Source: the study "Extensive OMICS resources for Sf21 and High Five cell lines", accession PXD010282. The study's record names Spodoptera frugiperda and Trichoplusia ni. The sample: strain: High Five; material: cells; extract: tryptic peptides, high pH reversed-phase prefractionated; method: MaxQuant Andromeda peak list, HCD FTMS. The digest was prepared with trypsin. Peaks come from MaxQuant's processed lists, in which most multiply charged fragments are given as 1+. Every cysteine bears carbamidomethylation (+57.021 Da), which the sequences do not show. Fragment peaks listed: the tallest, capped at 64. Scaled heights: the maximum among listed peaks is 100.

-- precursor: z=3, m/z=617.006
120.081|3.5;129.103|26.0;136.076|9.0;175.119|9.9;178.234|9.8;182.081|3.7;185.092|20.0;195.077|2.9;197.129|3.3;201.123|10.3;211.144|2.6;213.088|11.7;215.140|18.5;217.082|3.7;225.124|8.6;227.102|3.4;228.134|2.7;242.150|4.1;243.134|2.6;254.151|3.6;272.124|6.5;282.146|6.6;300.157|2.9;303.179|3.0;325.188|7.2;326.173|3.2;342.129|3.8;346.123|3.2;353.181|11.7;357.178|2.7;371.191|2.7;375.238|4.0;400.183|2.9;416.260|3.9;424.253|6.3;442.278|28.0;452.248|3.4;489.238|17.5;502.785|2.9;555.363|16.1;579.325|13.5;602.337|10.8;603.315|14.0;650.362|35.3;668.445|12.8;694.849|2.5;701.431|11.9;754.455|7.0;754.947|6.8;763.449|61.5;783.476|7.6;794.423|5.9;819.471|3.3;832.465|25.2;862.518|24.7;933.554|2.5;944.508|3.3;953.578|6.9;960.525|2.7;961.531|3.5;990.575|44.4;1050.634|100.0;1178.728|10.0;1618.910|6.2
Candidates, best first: {"DPESEIKPGLDLLGPIR": "99%"}
Modifications: none; Chemical formula: C82H137N21O27; Calculated mass: 1847.9993 Da; Backbone bonds with an ion: 10 of 16; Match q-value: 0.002; Measured neutral mass: 1847.996 Da
What each peak is: y1 (175.119), a2 (185.092), b2-H2O (195.077), b2 (213.088), b3 (342.129), internal-ESE (346.123), y4 (442.278), y5 (555.363), y6 (668.445), y14(2+) (754.455), y7 (783.476), y9 (953.578), y10 (1050.634), y11 (1178.728), y15-H2O (1618.910)